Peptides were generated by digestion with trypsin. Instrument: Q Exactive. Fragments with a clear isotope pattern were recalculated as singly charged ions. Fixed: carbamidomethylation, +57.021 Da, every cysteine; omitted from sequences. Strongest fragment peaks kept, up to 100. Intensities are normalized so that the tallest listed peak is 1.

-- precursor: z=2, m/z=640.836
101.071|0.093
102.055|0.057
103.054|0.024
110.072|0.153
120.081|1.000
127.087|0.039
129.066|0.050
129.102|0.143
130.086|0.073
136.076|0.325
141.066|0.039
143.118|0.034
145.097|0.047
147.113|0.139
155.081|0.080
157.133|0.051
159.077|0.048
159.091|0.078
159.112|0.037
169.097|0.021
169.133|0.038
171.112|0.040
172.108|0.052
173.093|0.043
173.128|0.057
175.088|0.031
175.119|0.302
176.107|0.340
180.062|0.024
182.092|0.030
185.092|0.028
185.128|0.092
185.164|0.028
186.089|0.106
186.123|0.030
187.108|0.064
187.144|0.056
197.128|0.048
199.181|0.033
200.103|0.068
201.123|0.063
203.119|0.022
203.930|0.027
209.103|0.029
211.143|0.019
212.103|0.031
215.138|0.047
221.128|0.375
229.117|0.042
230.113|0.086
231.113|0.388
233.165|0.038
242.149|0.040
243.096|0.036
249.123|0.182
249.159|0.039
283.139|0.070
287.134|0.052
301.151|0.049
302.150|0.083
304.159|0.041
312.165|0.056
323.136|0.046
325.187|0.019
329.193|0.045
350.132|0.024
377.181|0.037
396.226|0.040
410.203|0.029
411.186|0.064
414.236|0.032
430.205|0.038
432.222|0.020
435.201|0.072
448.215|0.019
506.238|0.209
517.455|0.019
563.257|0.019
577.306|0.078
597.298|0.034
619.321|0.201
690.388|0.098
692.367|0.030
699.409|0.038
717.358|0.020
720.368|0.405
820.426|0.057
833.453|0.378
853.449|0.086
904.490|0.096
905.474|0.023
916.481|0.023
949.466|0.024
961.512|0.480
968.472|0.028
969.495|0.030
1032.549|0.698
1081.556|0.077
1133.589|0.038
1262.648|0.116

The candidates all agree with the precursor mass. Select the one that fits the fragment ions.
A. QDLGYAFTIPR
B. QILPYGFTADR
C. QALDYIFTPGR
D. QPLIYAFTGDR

QALDYIFTPGR, option C. A count of matched b and y ions gives 1 for A, 2 for B, 8 for C and 3 for D.

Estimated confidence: secure
What each peak is: 120.081 imm F, 136.076 imm Y, 175.119 y1, 690.388 y6, 101.071 a1, 853.449 y7, 577.306 y5, 1081.556 y9, 200.103 b2, 411.186 b4-17, 312.165 y3-17, 172.108 a2, 329.193 y3, 182.092 b2-18, 410.203 b4-18, 968.472 y8